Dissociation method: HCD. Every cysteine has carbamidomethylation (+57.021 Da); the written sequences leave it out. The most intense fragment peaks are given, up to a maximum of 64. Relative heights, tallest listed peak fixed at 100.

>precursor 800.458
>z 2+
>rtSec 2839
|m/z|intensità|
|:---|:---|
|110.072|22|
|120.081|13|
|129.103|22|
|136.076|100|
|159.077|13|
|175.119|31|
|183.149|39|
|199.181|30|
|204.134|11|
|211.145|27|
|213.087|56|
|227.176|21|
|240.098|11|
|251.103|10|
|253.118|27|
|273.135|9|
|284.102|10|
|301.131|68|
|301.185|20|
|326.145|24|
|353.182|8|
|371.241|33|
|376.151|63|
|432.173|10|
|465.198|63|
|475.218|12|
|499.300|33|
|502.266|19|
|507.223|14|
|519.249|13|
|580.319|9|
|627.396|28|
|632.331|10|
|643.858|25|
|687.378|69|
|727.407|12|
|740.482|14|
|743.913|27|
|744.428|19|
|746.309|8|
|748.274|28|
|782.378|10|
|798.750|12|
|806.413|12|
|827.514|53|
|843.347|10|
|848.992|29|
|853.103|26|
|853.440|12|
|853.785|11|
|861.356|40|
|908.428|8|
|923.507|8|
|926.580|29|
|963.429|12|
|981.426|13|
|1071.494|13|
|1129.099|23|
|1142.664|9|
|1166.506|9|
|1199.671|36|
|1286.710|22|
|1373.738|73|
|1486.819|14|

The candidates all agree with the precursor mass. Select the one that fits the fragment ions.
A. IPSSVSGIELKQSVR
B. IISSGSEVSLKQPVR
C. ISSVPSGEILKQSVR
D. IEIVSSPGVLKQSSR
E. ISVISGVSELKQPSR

Answer: B

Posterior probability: 0.99
Ion assignments: y1 at 175.119, a2 at 199.181, b2 at 227.176, y3 at 371.241, y4 at 499.300, y5 at 627.396, y12^2 at 643.858, y13^2 at 687.378, y6 at 740.482, y14^2 at 743.913, y7 at 827.514, y8 at 926.580, y10 at 1142.664, y11 at 1199.671, y12 at 1286.710, y13 at 1373.738, y14 at 1486.819